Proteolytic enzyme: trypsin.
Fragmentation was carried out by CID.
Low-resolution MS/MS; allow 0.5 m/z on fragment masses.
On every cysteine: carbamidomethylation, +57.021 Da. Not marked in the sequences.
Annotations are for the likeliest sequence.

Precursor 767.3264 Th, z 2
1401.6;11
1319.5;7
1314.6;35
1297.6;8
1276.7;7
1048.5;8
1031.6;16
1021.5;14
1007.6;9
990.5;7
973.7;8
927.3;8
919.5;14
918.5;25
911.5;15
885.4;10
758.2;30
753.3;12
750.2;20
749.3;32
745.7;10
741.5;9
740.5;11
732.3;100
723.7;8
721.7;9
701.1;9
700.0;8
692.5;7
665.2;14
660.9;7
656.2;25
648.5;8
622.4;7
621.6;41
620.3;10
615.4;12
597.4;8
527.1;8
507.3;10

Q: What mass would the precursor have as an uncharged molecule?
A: That works out to 1532.638 Da: (m/z − 1.00728) × 2.

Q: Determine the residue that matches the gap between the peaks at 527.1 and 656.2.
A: Gap of 129.1 observed, consistent with residue mass 129.0 for glutamate (E).

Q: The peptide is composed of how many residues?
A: 13 residues.

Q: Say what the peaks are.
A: 527.1 y5 | 656.2 y6 +E | 885.4 y8 +DN | 1048.5 y9 +Y | 1007.6 b8 | 1314.6 b11 +SGY | 1401.6 b12 +S | 753.3 y7-NH3 | 990.5 b8-NH3 | 1297.6 b11-NH3 | 758.2 precursor-H2O 2+

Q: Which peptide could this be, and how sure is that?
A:
- VISWYDNESGYSN	0.99

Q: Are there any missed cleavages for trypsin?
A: Missed cleavages: none.

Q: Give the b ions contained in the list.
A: b8, b11 and b12.